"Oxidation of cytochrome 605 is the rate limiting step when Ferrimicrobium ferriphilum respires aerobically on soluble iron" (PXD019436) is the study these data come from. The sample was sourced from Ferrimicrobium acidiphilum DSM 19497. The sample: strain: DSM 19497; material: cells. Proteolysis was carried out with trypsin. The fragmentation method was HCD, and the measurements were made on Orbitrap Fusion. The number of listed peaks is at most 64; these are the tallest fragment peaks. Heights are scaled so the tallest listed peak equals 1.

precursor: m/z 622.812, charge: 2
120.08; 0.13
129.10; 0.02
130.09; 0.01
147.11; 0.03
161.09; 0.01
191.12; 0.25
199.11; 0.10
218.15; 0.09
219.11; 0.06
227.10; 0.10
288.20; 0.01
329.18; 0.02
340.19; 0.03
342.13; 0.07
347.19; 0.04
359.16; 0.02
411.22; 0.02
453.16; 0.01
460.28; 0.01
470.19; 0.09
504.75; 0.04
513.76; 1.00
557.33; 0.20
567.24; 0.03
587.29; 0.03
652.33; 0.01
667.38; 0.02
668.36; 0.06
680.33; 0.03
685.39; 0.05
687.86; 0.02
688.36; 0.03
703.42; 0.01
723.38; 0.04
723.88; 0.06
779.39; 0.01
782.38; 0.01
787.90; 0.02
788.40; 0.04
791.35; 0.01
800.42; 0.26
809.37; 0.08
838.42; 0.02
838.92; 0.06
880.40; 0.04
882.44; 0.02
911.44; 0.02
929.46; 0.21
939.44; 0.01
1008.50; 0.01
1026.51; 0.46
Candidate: AFPEDQPIEAK, 99%
Monoisotopic mass: 1243.6085 Da
Matched intensity: 87%
Backbone bonds with an ion: 10 of 10
Source protein: Protein translocase subunit SecA (secA, A0A0D8FVV7)
Organism: Ferrimicrobium acidiphilum
Order not shown by the fragments: none
Ions assigned: 147.11 y(1); 218.15 y(2); 347.19 y(3); 460.28 y(4); 557.33 y(5); 685.39 y(6); 800.42 y(7); 929.46 y(8); 1026.51 y(9); 513.76 y(9)^2; 587.29 y(10)^2; 219.11 b(2); 129.10 y(1)-H2O; 130.09 y(1)-NH3; 329.18 y(3)-H2O; 667.38 y(6)-H2O; 668.36 y(6)-NH3; 911.44 y(8)-H2O; 1008.50 y(9)-H2O; 504.75 y(9)-H2O^2; 191.12 a(2); 199.11 internal-PE-CO; 227.10 internal-PE; 340.19 internal-PIE; 342.13 internal-PED; 411.22 internal-PIEA; 470.19 internal-PEDQ; 567.24 internal-PEDQP; 680.33 internal-PEDQPI; 120.08 immonium F